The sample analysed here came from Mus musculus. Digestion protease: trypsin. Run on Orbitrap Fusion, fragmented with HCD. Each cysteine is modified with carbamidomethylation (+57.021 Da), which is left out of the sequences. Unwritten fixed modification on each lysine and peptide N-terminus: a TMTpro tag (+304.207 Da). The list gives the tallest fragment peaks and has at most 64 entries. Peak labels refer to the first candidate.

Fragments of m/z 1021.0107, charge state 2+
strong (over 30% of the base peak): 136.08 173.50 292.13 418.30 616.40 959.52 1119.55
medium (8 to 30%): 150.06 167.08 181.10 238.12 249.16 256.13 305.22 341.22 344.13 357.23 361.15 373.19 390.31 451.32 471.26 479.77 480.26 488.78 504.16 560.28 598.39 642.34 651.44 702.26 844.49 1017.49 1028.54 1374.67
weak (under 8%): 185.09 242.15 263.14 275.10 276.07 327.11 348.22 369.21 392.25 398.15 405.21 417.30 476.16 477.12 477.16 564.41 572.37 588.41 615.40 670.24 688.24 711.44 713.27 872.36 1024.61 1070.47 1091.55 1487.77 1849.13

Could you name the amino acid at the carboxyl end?
The residue is methionine (M).

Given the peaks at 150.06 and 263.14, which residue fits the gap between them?
With a residue mass of 113.08, leucine or isoleucine (L/I) matches the gap of 113.08.

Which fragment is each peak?
* 150.06 = y1 +M
* 263.14 = y2 +L
* 418.30 = b1 +L
* 616.40 = b3 +PT
* 844.49 = b5 +PM
* 959.52 = b6 +D
* 1119.55 = b7 +C
* 1374.67 = b10 +PSA
* 1487.77 = b11 +I
* 373.19 = y3-H2O
* 598.39 = b3-H2O
* 390.31 = a1
* 588.41 = a3
* 1091.55 = a7
* 167.08 = int. PS-H2O
* 185.09 = int. PS
* 238.12 = int. PSA-H2O
* 242.15 = int. QL
* 256.13 = int. PSA
* 276.07 = int. DC
* 292.13 = int. YQ
* 344.13 = int. PMD
* 369.21 = int. PSAI
* 405.21 = int. IYQ
* 504.16 = int. PMDC
* 688.24 = int. PMDCPS
* 702.26 = int. PTPMDC
* 136.08 = Y immonium
* 305.22 = whole tag

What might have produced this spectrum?
1) LPTPMDCPSAIYQLM (0.99)

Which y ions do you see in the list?
y1 and y2.

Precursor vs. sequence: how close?
From the calculated m/z, 1021.0100, an error of +0.7 ppm follows.

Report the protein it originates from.
Ephrin type-A receptor 2 (Epha2, Q03145), residues 837 to 851.

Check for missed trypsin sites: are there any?
None.